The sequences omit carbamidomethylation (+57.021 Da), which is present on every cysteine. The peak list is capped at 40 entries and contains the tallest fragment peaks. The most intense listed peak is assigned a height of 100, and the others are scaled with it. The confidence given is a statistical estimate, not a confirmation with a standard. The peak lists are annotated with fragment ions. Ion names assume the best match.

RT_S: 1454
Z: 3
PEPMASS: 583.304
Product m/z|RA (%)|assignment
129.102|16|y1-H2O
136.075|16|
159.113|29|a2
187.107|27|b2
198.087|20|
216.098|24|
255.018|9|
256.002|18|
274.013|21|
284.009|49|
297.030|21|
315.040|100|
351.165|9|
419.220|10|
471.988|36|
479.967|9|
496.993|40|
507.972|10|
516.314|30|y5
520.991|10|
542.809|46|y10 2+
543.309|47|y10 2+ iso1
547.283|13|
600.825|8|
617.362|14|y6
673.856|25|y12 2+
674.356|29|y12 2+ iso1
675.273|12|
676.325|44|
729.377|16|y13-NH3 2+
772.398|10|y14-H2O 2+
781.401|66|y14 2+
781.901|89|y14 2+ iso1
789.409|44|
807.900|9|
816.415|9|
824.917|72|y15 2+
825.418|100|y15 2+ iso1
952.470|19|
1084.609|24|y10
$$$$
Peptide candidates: {"VSSQFDPNKQTPSGKK": "90%"}
Mods: none
Formula: C75H122N22O26
Monoisotopic mass: 1746.8901 Da
Cleavages seen: 6 of 15
Taxon: Homo sapiens
Precursor neutral mass: 1746.890 Da

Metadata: Organism(s): Homo sapiens. The enzyme used for digestion was trypsin. Fragmentation = HCD.